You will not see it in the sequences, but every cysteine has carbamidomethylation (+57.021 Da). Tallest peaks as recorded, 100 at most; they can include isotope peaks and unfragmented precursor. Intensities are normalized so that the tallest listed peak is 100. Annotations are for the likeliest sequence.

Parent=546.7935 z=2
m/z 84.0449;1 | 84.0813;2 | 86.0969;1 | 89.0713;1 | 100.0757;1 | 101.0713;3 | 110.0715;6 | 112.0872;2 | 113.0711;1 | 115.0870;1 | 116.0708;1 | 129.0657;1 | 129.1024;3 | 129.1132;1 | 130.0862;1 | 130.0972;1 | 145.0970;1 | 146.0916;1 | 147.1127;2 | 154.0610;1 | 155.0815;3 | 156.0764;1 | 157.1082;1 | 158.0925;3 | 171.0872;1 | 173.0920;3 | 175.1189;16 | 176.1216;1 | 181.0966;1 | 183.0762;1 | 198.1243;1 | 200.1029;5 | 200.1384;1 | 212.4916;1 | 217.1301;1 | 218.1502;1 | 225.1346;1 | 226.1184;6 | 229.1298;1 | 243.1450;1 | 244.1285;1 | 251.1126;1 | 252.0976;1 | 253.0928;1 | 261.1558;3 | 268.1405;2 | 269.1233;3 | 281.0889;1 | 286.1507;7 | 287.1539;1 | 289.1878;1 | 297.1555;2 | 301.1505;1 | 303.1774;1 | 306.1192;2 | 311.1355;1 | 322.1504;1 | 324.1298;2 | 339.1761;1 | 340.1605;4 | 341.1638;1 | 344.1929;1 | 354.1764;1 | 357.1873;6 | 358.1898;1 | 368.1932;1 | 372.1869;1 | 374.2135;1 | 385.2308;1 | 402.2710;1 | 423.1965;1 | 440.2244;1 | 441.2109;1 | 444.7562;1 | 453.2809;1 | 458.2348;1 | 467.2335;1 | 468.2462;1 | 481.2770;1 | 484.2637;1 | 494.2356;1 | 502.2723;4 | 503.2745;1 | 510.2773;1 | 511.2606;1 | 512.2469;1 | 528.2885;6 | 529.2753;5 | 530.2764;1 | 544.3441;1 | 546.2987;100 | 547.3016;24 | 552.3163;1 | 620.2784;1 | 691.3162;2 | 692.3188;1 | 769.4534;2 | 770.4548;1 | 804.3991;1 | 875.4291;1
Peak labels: imm. Q-NH3 at 84.04, imm. K-NH3 at 84.08, imm. L/I at 86.10, imm. Q at 101.07, imm. H at 110.07, y_1-H2O at 129.10, y_1-NH3 at 130.09, y_1 at 147.11, y_2-H2O at 200.14, y_2 at 218.15, y_3 at 289.19, b_3-H2O at 306.12, b_3 at 324.13, y_8++ at 385.23, y_4 at 402.27, y_10-H2O++ at 502.27, y_6 at 544.34, b_6 at 620.28, b_7 at 691.32, b_7 M+1 at 692.32, y_8 at 769.45, y_8 M+1 at 770.45, b_8 at 804.40, b_9 at 875.43
Rank 1: ADHPQAALAAK
How sure: 0.99
Competing matches: none
Modifications: none
Formula: C47H77N15O15
Calculated monoisotopic mass: 1091.5724 Da
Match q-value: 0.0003
Source protein: O-succinylhomoserine sulfhydrylase (metZ, A0A1I7MTH9)
Residues: 299-309
Residues whose order the peaks leave open: A1-H3, P4-Q5

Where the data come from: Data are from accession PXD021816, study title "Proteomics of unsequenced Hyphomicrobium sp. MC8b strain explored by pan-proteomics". Sample: Hyphomicrobium sp. MC8b. Conditions of this sample: strain: MC8b; material: cells; medium: mineral minimal medium; time: exponential phase; genome: PRJEB40967. The protease here was trypsin. Instrument: Q Exactive HF.